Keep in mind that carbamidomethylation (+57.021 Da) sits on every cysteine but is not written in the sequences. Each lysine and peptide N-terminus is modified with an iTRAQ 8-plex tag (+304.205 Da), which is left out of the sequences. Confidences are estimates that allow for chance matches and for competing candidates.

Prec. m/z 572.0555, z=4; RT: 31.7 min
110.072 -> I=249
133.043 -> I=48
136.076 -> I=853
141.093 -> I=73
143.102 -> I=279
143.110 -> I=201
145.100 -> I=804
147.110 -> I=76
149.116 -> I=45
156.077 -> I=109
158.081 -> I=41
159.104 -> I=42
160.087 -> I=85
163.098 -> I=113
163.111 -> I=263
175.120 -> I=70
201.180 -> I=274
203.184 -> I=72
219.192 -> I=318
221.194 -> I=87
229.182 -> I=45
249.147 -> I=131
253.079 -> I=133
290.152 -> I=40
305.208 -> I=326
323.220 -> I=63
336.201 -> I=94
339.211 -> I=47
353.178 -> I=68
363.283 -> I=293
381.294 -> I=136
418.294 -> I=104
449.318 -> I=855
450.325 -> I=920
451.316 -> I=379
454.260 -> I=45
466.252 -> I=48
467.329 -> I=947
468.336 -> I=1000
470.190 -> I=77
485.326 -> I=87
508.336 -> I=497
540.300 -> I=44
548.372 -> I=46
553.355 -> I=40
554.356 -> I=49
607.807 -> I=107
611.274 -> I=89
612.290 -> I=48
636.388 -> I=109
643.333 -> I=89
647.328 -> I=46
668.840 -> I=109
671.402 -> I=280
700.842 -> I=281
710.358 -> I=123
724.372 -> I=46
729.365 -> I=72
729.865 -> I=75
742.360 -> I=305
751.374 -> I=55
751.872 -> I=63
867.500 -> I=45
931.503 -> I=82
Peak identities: y1 +K = 451.316, y2 +G = 508.336, y3 +Y = 671.402, y3++ = 336.201, b1 +L = 418.294, b5 = 931.503, b5++ = 466.252, b8++ +PDA = 607.807, b9++ +A = 643.333, b10++ +D = 700.842, b11++ +T = 751.374, b5-CH4SO = 867.500, b11-H2O++ = 742.360, int PDAAD = 470.190, imm H = 110.072, imm Y = 136.076, b11++ 13C = 751.872
Candidate: LM(ox)QTHPDAADTIYGK (confident)
Theoretical neutral mass: 2284.1983 Da
Matched intensity: 29%
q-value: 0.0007
Species: Penaeus vannamei
Measured neutral mass: 2284.193 Da

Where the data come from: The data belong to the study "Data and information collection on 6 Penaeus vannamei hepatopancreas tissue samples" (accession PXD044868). Sample species: Penaeus vannamei. Hepatopancreas protein extraction, iTRAQ labelling of pooled subgroups (3 per group), LC-MS/MS on a Q Exactive HF. The sample: material: hepatopancreas; treatment: white spot syndrome virus infection; time: 12 h post infection. Proteolytic enzyme: trypsin. Instrument = Q Exactive HF.